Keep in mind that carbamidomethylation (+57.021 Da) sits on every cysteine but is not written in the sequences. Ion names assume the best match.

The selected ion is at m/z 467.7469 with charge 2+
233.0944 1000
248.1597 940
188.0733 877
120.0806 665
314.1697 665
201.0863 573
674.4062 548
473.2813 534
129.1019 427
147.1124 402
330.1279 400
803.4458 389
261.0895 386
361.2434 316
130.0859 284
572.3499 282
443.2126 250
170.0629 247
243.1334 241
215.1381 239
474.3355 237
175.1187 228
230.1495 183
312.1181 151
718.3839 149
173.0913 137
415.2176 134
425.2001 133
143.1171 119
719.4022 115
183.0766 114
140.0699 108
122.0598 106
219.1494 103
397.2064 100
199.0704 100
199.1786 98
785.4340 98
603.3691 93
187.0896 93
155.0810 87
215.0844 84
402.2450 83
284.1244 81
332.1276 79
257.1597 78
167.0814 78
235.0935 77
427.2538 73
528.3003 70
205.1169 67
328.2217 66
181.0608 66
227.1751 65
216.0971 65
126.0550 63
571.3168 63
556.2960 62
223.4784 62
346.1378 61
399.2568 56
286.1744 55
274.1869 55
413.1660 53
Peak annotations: 147.1124 (y1); 248.1597 (y2); 361.2434 (y3); 603.3691 (y5); 674.4062 (y6); 803.4458 (y7); 261.0895 (b2); 332.1276 (b3); 129.1019 (y1-H2O); 130.0859 (y1-NH3); 230.1495 (y2-H2O); 785.4340 (y7-H2O); 233.0944 (a2); 312.1181 (internal EAE-H2O); 314.1697 (internal AEL); 328.2217 (internal LIT); 330.1279 (internal EAE); 427.2538 (internal AELI); 443.2126 (internal EAEL)
Matches: {"MEAELITK": "99%"}
Mods: none | Chemical formula: C40H71N9O14S | Mass error: -5.2 ppm | Share of listed intensity explained: 49% | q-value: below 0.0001 | Neutral mass: 933.479 Da | Order not fixed by the main ion series: E4-L5

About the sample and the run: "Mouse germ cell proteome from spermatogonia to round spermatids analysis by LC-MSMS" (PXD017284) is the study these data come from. The material is from Mus musculus. The sample: material: male germ cells; fraction: fraction 1. Enzyme used for proteolysis: trypsin. The instrument in this experiment was Q Exactive HF; ions were fragmented by HCD.